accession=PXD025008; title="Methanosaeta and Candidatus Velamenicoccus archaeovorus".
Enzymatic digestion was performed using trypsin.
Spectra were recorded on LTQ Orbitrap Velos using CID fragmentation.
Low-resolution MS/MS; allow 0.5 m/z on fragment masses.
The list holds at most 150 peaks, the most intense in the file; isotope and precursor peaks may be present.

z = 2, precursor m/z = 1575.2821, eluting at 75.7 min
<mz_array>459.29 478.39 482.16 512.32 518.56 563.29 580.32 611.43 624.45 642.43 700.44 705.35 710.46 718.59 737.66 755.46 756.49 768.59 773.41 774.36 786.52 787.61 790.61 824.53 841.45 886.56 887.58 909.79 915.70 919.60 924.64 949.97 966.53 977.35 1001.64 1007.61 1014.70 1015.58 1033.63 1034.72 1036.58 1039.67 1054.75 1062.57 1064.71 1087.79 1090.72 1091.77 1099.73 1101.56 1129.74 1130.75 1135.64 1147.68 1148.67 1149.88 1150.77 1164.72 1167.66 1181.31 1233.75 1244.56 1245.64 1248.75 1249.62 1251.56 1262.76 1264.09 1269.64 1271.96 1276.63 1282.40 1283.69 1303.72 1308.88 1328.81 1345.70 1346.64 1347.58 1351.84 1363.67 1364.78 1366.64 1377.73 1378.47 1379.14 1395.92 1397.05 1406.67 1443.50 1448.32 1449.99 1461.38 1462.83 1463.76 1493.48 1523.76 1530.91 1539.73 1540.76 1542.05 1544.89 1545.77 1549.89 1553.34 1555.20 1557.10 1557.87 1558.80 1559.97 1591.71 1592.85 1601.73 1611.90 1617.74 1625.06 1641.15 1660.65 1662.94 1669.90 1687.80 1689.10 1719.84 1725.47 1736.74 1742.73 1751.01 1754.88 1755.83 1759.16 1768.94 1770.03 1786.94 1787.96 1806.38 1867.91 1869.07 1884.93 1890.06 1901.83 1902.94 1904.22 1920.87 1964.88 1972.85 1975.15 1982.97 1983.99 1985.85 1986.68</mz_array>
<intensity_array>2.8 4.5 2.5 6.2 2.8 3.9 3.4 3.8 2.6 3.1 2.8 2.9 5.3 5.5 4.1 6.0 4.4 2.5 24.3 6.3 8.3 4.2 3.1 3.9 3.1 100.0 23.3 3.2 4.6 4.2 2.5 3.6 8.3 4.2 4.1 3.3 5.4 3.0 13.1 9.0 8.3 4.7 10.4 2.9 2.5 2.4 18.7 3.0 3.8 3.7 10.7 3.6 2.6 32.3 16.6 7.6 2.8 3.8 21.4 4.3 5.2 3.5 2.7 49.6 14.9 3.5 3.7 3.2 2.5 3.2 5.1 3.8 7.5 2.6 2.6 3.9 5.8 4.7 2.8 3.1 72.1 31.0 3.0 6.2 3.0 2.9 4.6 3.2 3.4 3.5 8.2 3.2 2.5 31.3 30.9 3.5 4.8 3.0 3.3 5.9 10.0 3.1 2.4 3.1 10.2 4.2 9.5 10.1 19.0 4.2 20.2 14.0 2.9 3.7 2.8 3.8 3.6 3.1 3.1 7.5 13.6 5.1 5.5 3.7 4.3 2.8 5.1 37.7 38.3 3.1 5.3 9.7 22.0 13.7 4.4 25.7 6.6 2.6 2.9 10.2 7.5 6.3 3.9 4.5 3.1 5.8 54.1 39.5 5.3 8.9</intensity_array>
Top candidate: TDIESNIPLALDLYEVDTGGFPASLDDLR
Probability correct: 0.99
Modified residues: none
Formula: C139H217N33O50
Monoisotopic mass: 3148.5452 Da
Mass error: +1.4 ppm
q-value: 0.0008
Observed mass: 3148.550 Da
Order taken from the database: T1-E4, S5-I7, P8-A10, P22-R29
Peak labels: y(8)+ at 886.56, y(13)+ at 1363.67, y(18)+ at 1982.97, y(12)+ at 1248.75, y(18)+ 13C at 1983.99, y(16)+ 13C at 1755.83, y(16)+ at 1754.88, y(11)+ at 1147.68, y(14)+ at 1462.83, y(13)+ 13C at 1364.78, y(14)+ 13C at 1463.76, y(17)+ at 1867.91, b(7)+ at 773.41, y(8)+ 13C at 887.58, b(16)+ at 1786.94, b(11)+ at 1167.66, y(15)+ at 1591.71, b(14)+ at 1558.80, y(10)+ at 1090.72, y(11)+ 13C at 1148.67, y(12)+ 13C at 1249.62, y(15)+ 13C at 1592.85, b(16)+ 13C at 1787.96, b(15)+ at 1687.80, y(9)+ at 1033.63, b(10)+ at 1054.75, b(17)+ at 1901.83, y(9)+ 13C at 1034.72, b(10)-H2O+ at 1036.58, b(9)-NH3+ at 966.53, b(15)-H2O+ at 1669.90, b(17)+ 13C at 1902.94, y(17)+ 13C at 1869.07, b(7)+ 13C at 774.36, b(13)-H2O+ at 1377.73, b(7)-H2O+ at 755.46, b(14)-H2O+ at 1540.76, y(13)-H2O+ at 1345.70, b(16)-H2O+ at 1768.94, b(13)+ at 1395.92, b(14)+ 13C at 1559.97, b(13)+ 13C at 1397.05, y(10)+ 13C at 1091.77, y(6)-H2O+ at 700.44, b(4)+ at 459.29, b(17)-NH3+ at 1884.93